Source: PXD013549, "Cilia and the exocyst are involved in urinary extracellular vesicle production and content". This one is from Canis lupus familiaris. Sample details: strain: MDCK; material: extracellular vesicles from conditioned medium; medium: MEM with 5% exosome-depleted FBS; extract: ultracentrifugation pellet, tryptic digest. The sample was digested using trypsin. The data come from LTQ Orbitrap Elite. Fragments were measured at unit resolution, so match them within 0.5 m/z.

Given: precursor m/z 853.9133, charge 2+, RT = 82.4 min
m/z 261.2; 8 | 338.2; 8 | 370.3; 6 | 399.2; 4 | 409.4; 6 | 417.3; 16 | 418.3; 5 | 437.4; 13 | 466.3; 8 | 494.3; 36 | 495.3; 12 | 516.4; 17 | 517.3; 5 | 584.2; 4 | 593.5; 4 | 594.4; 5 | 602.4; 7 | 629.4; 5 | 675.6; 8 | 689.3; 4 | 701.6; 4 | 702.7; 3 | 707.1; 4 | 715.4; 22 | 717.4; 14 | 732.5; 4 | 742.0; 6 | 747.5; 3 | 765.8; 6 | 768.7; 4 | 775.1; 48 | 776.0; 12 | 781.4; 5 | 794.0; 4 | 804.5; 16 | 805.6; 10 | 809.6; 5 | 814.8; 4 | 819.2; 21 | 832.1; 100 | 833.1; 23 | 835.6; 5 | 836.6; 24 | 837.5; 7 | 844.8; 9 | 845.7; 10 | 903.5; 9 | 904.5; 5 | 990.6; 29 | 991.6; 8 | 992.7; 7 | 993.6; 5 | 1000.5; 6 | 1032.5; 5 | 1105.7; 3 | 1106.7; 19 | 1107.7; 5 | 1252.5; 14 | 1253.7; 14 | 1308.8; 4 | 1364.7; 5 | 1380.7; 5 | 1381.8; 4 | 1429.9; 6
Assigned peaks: y6 (675.6), y7 +E (804.5), y9 +AD (990.6), y10 +D (1105.7), y11 +F (1252.5), y12 +Q (1380.7), y14^2 +PA (775.1), b5 (602.4), b6 +D (717.4), b8 +AD (903.5), b9 +E (1032.5), b13^2 (715.4), y2-17 (261.2), b4-18 (437.4), b5-18 (584.2), a6 (689.3), parent-18^2 (844.8), y7 isotope (805.6), b8 isotope (904.5), y9 isotope (991.6), y11 isotope (1253.7), y12 isotope (1381.8)
Best candidate: [+57.0215]-TPAQFDADELRGAMK - 90%
Modifications: carbamidomethylation on the N-terminus | Formula: C72H115N21O25S | Share of listed intensity explained: 37% | Observed mass: 1705.812 Da